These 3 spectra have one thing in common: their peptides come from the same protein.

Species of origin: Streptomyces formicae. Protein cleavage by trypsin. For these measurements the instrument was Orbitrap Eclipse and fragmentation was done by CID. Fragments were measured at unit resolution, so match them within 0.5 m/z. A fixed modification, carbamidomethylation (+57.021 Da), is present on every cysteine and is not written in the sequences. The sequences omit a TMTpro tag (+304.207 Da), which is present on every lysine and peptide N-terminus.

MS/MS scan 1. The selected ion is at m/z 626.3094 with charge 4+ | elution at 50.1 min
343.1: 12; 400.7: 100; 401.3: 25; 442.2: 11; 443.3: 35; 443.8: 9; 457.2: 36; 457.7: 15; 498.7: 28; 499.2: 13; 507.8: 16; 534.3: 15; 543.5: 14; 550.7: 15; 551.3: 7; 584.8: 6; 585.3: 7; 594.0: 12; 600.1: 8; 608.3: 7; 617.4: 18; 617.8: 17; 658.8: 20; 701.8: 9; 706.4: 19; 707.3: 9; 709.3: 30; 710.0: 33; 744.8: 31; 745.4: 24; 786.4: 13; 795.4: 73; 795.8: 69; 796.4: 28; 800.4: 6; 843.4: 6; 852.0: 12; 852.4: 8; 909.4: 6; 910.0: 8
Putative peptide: HENDITATTDVSAHPEFASR [confident]
Peak assignments: 343.1 [b3^2+]; 400.7 [b4^2+]; 442.2 [b1]; 457.2 [b5^2+]; 507.8 [b6^2+]; 543.5 [b7^2+ or a2]; 550.7 [y10^2+]; 594.0 [b8^2+]; 608.3 [y11^2+]; 658.8 [y12^2+]; 701.8 [b10^2+]; 706.4 [y6]; 707.3 [y6 13C]; 709.3 [y13^2+]; 744.8 [y14^2+]; 795.8 [y15^2+]; 800.4 [b4]; 843.4 [y7]; 852.0 [y16^2+]; 909.4 [y17^2+]

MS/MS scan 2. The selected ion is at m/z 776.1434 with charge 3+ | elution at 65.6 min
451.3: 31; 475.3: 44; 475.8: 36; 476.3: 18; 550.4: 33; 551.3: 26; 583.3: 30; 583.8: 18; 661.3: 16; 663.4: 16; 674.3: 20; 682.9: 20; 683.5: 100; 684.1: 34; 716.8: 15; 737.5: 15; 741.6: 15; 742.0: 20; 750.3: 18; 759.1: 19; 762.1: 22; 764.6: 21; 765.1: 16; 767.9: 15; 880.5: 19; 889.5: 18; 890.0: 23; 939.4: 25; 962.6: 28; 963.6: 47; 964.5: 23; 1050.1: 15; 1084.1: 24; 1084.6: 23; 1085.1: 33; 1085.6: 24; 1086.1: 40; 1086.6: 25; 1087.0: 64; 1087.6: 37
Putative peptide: KPDGSLGTPTTLVK [confident]
Peak assignments: 451.3 [y1]; 475.3 [b3^2+]; 550.4 [y2]; 661.3 [y10^2+]; 663.4 [y3]; 682.9 [b8^2+]; 737.5 [b1]; 764.6 [y4]; 889.5 [b12^2+]; 962.6 [y6]

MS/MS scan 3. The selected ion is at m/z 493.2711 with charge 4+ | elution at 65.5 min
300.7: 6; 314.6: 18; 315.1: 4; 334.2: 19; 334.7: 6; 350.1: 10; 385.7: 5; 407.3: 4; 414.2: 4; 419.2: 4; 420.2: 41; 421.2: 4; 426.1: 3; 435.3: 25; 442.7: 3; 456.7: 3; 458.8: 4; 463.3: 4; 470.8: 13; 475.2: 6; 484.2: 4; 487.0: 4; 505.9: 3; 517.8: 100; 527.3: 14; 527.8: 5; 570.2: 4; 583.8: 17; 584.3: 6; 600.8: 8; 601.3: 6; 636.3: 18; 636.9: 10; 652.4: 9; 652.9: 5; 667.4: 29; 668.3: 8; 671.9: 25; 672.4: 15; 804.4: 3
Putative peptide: DAHAAGLILHPYTMR [confident]
Peak assignments: 314.6 [b3^2+]; 334.2 [y5^2+]; 350.1 [b4^2+]; 407.3 [y3]; 420.2 [b1]; 421.2 [b1 13C]; 435.3 [b10^3+]; 463.3 [a2]; 470.8 [b7^2+]; 517.8 [y14^3+]; 527.3 [b8^2+]; 570.2 [y4]; 583.8 [b9^2+]; 600.8 [y10^2+]; 636.3 [y11^2+]; 652.4 [b10^2+]; 667.4 [y5]; 668.3 [y5 13C]; 671.9 [y12^2+]; 804.4 [y6]

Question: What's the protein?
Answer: glycerophosphodiester phosphodiesterase (KY5_1352c, A0A291Q3N0).

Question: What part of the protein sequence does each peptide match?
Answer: HENDITATTDVSAHPEFASR (108-127), KPDGSLGTPTTLVK (310-323), DAHAAGLILHPYTMR (324-338).

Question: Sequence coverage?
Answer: Coverage by residue: 49 of 393 (12%).